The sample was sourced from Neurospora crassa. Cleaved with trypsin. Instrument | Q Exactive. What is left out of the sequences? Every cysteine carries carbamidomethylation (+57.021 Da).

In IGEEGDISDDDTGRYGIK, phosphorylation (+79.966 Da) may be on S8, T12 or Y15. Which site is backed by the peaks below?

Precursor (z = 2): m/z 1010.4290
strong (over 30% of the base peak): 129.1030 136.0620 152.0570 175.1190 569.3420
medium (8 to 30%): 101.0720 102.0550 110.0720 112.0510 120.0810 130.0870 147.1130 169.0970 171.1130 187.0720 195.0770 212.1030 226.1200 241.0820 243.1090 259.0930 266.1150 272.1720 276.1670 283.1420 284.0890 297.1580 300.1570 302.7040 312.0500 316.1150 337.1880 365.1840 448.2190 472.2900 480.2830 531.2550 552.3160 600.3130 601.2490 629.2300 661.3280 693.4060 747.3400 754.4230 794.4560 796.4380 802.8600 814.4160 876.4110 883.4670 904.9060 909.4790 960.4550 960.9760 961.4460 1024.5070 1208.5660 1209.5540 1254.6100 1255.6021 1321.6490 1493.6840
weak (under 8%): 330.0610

Assigned site S8: IGEEGDIS(ph)DDDTGRYGIK. Compatible with y7 at 794.4560, y8 at 909.4790 and y9 at 1024.5070: S8. Not compatible: T12. A modification at S8 accounts for y7 at 794.4560, y8 at 909.4790 and y9 at 1024.5070, whereas one at Y15 does not.

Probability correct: 0.99
Explained peaks: 147.1130 -> y1 +K | 480.2830 -> y4 +YGI | 693.4060 -> y6 +GR | 794.4560 -> y7 +T | 909.4790 -> y8 +D | 1024.5070 -> y9 +D | 171.1130 -> b2 +IG | 300.1570 -> b3 +E | 601.2490 -> b6 +EGD | 129.1030 -> y1-H2O | 130.0870 -> y1-NH3 | 1208.5660 -> y11-H3PO4 | 1321.6490 -> y12-H3PO4 | 661.3280 -> y12-H3PO4 2+ | 1493.6840 -> y14-H3PO4 | 904.9060 -> y17-H3PO4 2+ | 961.4460 -> p-H3PO4 2+ | 316.1150 -> int(GEE) | 102.0550 -> Imm-E